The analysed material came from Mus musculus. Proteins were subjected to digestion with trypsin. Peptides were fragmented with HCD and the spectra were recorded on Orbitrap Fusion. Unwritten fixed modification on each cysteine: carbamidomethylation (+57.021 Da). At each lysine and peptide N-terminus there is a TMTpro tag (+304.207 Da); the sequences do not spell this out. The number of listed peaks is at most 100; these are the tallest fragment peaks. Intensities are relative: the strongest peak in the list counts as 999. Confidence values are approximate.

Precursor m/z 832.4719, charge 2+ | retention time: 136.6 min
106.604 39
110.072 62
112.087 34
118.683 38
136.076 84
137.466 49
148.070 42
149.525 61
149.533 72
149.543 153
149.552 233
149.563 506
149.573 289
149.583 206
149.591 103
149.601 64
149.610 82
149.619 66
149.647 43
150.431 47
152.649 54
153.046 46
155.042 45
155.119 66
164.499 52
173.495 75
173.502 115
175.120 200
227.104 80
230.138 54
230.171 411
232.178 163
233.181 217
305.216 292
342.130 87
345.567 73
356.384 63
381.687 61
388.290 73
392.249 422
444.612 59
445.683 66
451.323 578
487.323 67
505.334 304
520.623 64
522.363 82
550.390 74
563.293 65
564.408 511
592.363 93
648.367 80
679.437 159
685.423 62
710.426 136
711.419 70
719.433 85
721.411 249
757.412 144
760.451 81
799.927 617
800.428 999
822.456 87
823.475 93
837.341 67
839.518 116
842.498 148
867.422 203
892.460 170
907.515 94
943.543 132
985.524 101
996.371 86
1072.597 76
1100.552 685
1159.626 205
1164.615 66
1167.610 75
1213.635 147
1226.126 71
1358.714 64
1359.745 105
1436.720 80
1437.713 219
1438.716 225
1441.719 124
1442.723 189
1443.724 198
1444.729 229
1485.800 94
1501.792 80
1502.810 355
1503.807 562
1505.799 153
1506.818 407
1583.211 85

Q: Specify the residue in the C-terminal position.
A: Lysine, written K.

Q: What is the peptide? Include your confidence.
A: SISETYDLK
Certainty: 99%

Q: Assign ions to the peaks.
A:
| m/z | ion |
|---|---|
| 136.076 | imm. Y |
| 305.216 | whole tag |
| 392.249 | b1 |
| 451.323 | y1 |
| 487.323 | b2-H2O |
| 505.334 | b2 |
| 564.408 | y2 |
| 592.363 | b3 |
| 679.437 | y3 |
| 721.411 | b4 |
| 822.456 | b5 |
| 823.475 | precursor-H2O^2 |
| 842.498 | y4 |
| 943.543 | y5 |
| 985.524 | b6 |
| 1072.597 | y6 |
| 1100.552 | b7 |
| 1159.626 | y7 |
| 1213.635 | b8 |

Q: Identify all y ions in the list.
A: y1, y2, y3, y4, y5, y6 and y7.

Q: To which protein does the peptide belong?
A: Alpha-1-antiproteinase (SERPINA1, P34955, Bos taurus), residues 314 to 322.

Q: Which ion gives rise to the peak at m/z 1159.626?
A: You are looking at y7 at m/z 1159.626, which corresponds to the last 7 residues (SETYDLK), charge 1+.

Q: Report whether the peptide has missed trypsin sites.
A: It has none.